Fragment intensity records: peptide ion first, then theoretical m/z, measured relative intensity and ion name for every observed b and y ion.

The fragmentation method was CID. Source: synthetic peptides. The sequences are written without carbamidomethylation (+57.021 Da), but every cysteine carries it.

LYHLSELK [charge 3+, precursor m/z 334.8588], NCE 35
147.113 4 y1
207.610 1 b3 2+
260.197 15 y2
264.152 1 b4 2+
277.155 6 b2
295.181 4 y5 2+
307.668 4 b5 2+
363.711 11 y6 2+
372.190 6 b6 2+
389.239 3 y3
414.214 10 b3
428.732 3 b7 2+
445.243 100 y7 2+
476.271 7 y4
589.356 5 y5

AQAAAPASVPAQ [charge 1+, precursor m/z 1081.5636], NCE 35
315.166 2 y3
413.214 2 b5
414.235 1 y4
510.267 12 b6
581.304 25 b7
668.336 3 b8
669.357 25 y7
740.394 7 y8
767.405 100 b9
811.431 2 y9
882.468 2 y10
935.495 7 b11

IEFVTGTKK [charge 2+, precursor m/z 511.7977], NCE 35
243.134 34 b2
376.255 2 y3
390.202 32 b3
390.734 8 y7 2+
433.277 10 y4
455.256 16 y8 2+
489.271 6 b4
534.325 26 y5
590.318 2 b5
633.393 22 y6
647.340 1 b6
748.388 2 b7
780.461 100 y7
876.483 2 b8
909.504 9 y8

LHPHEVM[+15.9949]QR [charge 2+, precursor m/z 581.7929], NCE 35
251.150 31 b2
450.213 2 y3
456.721 62 y7 2+
525.251 4 y8 2+
549.281 7 y4
614.305 1 b5
678.324 2 y5
713.373 2 b6
815.383 4 y6
912.436 100 y7

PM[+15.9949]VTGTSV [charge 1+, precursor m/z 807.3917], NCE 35
245.095 35 b2
306.166 2 y3
344.164 97 b3
363.187 10 y4
445.212 73 b4
464.235 30 y5
502.233 33 b5
563.304 67 y6
603.281 100 b6
690.313 65 b7
710.339 7 y7

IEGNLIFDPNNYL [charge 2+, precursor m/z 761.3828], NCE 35
295.165 7 y2
414.198 4 b4
527.282 19 b5
620.304 52 y5
640.366 48 b6
735.331 100 y6
787.435 44 b7
882.399 70 y7
902.462 59 b8
995.483 33 y8
1113.557 7 b10
1227.600 33 b11

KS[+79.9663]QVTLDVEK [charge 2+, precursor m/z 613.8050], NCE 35
276.155 22 y2
296.101 13 b2
375.224 100 y3
424.159 3 b3
426.697 13 b7 2+
466.258 2 y8 2+
490.251 51 y4
523.228 7 b4
540.752 3 b9 2+
549.758 1 y9 2+
603.335 25 y5
624.275 1 b5
704.383 70 y6
737.359 19 b6
803.451 22 y7
852.386 59 b7
931.509 50 y8
951.455 13 b8
1080.497 24 b9
1098.508 46 y9

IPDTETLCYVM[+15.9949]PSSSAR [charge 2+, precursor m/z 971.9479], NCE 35
326.171 2 b3
333.188 2 y3
420.220 3 y4
425.708 4 y8 2+
427.219 3 b4
507.252 2 y5
556.261 6 b5
587.255 3 y10 2+
604.305 100 y6
657.309 16 b6
751.340 60 y7
770.393 10 b7
809.366 1 y14 2+
850.409 27 y8
915.406 27 y16 2+
930.424 17 b8
1013.472 32 y9
1093.487 8 b9
1173.503 72 y10
1192.555 24 b10
1286.587 24 y11
1339.591 31 b11
1387.634 25 y12
1516.677 6 y13
1523.676 2 b13
1610.708 1 b14
1617.725 5 y14
1732.752 6 y15
1768.777 2 b16

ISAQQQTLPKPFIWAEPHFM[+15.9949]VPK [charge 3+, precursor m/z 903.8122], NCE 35
343.234 3 y3
387.702 3 y6 2+
400.219 4 b4
436.228 16 y7 2+
490.269 3 y4
500.750 3 y8 2+
528.278 5 b5
536.268 5 y9 2+
629.308 28 y10 2+
637.338 8 y5
656.336 8 b6
670.372 4 b12 2+
685.850 3 y11 2+
726.914 16 b13 2+
757.384 11 b7
759.384 7 y12 2+
774.397 12 y6
807.911 36 y13 2+
819.954 8 b14 2+
855.472 13 b15 2+
870.468 24 b8
871.449 100 y7
919.994 3 b16 2+
920.484 71 y15 2+
967.521 4 b9
968.520 3 b17 2+
977.026 29 y16 2+
1000.492 16 y8
1027.550 47 y17 2+
1037.049 5 b18 2+
1071.529 24 y9
1091.579 23 y18 2+
1095.616 3 b10
1110.584 4 b19 2+
1155.609 25 y19 2+
1184.101 7 b20 2+
1219.638 9 y20 2+
1233.636 45 b21 2+
1255.157 3 y21 2+
1257.609 20 y10
1282.162 4 b22 2+
1339.737 3 b12
1370.693 4 y11
1452.821 4 b13
1517.761 1 y12
1614.814 4 y13
1838.980 3 b16
1839.961 4 y15

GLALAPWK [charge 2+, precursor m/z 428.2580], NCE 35
147.113 1 y1
171.113 30 b2
242.150 26 b3
333.192 2 y2
343.205 12 y6 2+
355.234 25 b4
501.282 46 y4
614.366 41 y5
685.403 100 y6
709.403 4 b7

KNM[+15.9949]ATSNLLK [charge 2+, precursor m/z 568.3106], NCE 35
243.145 7 b2
260.197 15 y2
281.636 2 b5 2+
373.281 9 y3
382.174 2 b7 2+
390.181 4 b3
438.716 15 b8 2+
447.242 2 y8 2+
461.218 11 b4
487.324 9 y4
495.258 13 b9 2+
504.263 33 y9 2+
562.265 2 b5
574.356 9 y5
675.404 24 y6
746.441 39 y7
763.340 20 b7
876.424 37 b8
893.476 24 y8
989.508 46 b9
1007.519 100 y9